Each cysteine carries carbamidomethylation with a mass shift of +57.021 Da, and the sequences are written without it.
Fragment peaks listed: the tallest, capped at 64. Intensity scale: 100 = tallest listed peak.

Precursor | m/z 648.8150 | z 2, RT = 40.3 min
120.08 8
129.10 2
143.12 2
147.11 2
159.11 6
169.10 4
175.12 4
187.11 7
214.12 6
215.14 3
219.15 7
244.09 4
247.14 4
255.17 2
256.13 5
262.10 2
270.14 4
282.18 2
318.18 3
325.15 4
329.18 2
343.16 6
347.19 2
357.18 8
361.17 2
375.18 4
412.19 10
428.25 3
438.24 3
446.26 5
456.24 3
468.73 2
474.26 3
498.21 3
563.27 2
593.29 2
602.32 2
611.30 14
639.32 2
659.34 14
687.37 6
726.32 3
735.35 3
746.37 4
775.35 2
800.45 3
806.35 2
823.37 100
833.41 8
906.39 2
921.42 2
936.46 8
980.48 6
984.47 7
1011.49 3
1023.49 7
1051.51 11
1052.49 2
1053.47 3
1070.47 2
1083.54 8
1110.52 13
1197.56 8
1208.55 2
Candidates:
1) VSSSLPDICYR, almost certain, 99%
Modifications: only the fixed ones | Elemental formula: C55H89N15O19S | Matched intensity: 57% | Observed mass: 1295.615 Da
Labelled peaks: 159.11 = a2; 169.10 = b2-H2O; 175.12 = y1; 187.11 = b2; 244.09 = internal-SSS-H2O; 256.13 = b3-H2O; 262.10 = internal-SSS; 343.16 = b4-H2O; 361.17 = b4; 375.18 = internal-SSSL; 412.19 = y6²⁺; 446.26 = a5; 456.24 = b5-H2O; 468.73 = y7²⁺; 474.26 = b5; 498.21 = y3; 611.30 = y4; 726.32 = y5; 806.35 = y6-NH3; 823.37 = y6; 936.46 = y7; 1023.49 = y8; 1110.52 = y9; 1197.56 = y10

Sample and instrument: Organism: Homo sapiens. Sample conditions: material: colon biopsy tissue; clinical group: severe ulcerative colitis; treatment: none (no infliximab history). Protease used: trypsin. Recorded with HCD fragmentation (instrument: Orbitrap Exploris 480).